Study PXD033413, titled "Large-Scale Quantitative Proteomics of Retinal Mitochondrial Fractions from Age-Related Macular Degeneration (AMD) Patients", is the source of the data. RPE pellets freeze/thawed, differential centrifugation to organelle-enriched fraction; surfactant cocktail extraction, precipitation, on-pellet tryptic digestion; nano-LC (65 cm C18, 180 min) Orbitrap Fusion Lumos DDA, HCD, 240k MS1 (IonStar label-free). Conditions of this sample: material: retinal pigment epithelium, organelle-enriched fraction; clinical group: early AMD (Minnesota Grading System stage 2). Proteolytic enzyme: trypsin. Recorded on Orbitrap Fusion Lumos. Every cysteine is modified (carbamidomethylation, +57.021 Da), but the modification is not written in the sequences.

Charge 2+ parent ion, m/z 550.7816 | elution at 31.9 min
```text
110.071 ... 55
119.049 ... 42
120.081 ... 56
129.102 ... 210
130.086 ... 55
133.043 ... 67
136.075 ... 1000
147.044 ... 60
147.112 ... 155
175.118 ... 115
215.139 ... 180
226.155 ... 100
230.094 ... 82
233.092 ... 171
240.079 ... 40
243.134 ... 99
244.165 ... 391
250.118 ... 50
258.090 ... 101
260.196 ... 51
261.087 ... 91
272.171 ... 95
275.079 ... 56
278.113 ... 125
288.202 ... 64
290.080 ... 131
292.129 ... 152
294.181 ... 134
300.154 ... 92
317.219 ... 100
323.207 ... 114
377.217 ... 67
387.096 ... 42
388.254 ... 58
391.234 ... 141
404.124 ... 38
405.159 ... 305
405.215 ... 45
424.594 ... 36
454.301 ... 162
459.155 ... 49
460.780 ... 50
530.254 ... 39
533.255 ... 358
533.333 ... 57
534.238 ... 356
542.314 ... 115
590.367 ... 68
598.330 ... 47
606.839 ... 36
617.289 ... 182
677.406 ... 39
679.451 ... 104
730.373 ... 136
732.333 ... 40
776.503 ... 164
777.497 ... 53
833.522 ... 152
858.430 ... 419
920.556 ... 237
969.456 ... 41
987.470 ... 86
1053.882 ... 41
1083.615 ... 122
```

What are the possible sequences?
#1 LEGALSEEPR - 99%

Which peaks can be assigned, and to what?
175.12 = y1, 215.14 = a2, 243.13 = b2, 272.17 = y2, 300.15 = b3, 530.25 = y4, 617.29 = y5, 730.37 = y6, 858.43 = y8, 969.46 = y9-H2O, 987.47 = y9
Probable second peptide in the scan: YNCEYSGPPKPLPK, charge 3, m/z 550.60; its peaks: 147.11 = y1, 244.17 = y2, 278.11 = b2, 454.30 = y4, 679.45 = y6, 776.50 = y7, 833.52 = y8, 920.56 = y9, 1083.62 = y10